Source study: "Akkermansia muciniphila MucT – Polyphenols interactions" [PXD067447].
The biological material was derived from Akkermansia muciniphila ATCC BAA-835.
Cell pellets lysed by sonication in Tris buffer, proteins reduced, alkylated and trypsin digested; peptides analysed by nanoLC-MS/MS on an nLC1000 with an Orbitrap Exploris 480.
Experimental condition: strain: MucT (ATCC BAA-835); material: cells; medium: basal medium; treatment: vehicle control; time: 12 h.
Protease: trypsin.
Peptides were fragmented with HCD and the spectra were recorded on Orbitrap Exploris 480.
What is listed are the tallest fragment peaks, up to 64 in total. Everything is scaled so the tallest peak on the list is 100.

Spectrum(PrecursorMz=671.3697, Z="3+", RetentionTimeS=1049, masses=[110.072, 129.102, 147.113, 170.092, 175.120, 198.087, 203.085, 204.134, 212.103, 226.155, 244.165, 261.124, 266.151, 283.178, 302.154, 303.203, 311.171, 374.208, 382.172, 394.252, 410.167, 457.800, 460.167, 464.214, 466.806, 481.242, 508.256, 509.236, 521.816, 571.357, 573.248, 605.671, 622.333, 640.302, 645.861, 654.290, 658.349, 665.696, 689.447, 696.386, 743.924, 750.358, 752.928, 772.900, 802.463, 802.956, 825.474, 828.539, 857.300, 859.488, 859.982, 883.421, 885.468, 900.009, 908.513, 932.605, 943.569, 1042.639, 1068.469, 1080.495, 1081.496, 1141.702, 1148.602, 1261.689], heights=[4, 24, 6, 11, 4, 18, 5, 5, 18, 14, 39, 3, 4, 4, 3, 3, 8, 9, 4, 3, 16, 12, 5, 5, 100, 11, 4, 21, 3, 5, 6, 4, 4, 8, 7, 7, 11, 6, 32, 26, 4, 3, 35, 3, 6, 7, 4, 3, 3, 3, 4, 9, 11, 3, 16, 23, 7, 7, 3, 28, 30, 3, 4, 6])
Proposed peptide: QS[Dehydrated]PNVLTQDDPRPLPKPK, probability 80%
Observed mass: 2011.087 Da
Interpreted peaks:
y8++	466.81
y2	244.17
y13++	752.93
PRPLPK internal	689.45
b10 iso1	1081.50
b10	1080.50
y12++	696.39
y1-H2O	129.10
y8	932.61
b2	198.09
PN internal	212.10
y2-H2O	226.16
a2	170.09
PNV internal	311.17
y11++	645.86
parent-NH3+++	665.70
y1	147.11
y14++	802.46
TQDD internal	460.17
y13-H2O++	743.92
y15++ iso1	859.98
b5	508.26
y15++	859.49